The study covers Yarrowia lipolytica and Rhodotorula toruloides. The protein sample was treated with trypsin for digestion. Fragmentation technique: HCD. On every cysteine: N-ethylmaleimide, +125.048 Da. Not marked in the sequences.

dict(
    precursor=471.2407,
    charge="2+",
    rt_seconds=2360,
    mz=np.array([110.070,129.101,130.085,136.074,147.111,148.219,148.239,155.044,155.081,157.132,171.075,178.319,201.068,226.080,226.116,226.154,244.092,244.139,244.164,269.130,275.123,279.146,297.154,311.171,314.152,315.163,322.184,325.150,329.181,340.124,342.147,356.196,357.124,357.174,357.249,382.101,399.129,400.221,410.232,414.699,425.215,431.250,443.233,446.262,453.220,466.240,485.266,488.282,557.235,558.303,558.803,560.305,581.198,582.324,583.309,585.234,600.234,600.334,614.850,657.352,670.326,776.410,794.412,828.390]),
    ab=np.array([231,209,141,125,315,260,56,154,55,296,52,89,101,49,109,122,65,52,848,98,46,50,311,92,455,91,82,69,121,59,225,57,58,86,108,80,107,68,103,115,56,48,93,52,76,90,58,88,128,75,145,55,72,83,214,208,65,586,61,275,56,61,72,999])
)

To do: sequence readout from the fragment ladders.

The precursor at m/z 471.2407 with charge 2+ has a neutral mass of 940.467 Da.

y series from the C-terminal end, starting value H2O + H+ (19.018):
y1 147.111: +128.093 = K
y2 244.164: +97.053 = P
y3 357.249: +113.085 = L/I
y5 600.334: +243.085 = maybe D + Q, or E + N, or G + W; order not shown
y6 828.390: +228.056 = C(+125.05)
Spacing between the final y ion and MH+: 113.08 = L/I

For the b series, read from the N-terminus and start from a proton (1.007):
b2 342.147: +341.140 = maybe C(+125.05) + L/I; order not shown
b4 585.234: +243.087 = maybe D + Q, or E + N, or G + W; order not shown
Step from the final b ion to the whole peptide (MH+ - H2O): 338.23 = a stretch that the mass alone does not identify

These singly charged ions give only part of the sequence: LC<gap 243.087>LPK. Each L may be isoleucine.

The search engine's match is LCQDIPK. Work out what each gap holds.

The gap of 243.087 is QD, calculated 243.086.
Whole peptide: calculated 940.469 Da, measured 940.467.

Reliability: 99%
Explained peaks: 129.101 y(1)-H2O, 130.085 y(1)-NH3, 147.111 y(1), 226.154 y(2)-H2O, 244.092 int QD, 244.164 y(2), 314.152 a(2), 342.147 b(2), 357.124 int CQ, 357.174 int QDI, 357.249 y(3), 414.699 y(6)^2+, 557.235 a(4), 582.324 y(5)-H2O, 583.309 y(5)-NH3, 585.234 b(4), 600.334 y(5), 828.390 y(6)